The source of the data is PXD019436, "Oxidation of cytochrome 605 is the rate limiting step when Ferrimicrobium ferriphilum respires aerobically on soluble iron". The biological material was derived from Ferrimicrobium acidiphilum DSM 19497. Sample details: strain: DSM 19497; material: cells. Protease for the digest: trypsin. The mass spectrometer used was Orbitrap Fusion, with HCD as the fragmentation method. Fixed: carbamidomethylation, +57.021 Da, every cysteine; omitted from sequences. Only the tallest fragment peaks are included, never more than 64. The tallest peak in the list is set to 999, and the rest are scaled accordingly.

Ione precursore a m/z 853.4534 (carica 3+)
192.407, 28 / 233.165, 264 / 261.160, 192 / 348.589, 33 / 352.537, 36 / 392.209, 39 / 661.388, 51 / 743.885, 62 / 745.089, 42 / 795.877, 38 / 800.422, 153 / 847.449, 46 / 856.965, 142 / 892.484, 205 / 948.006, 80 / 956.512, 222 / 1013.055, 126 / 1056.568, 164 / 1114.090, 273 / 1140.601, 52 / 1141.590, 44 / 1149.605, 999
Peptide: FIADSLQAIIDRDGPDAVGVIASSK
Probability correct: 90%
Mods: none | Precursor mass error: -0.2 ppm | Intensity explained: 92% | Bond coverage: 10 of 24 | Organism: Ferrimicrobium acidiphilum | Measured neutral mass: 2557.338 Da
Peak labels: 233.165: a2, 261.160: b2, 661.388: y7, 743.885: y15^2, 800.422: y16^2, 847.449: parent-H2O^3, 856.965: y17^2, 892.484: y18^2, 948.006: y19-NH3^2, 956.512: y19^2, 1013.055: y20^2, 1056.568: y21^2, 1114.090: y22^2, 1140.601: y23-H2O^2, 1149.605: y23^2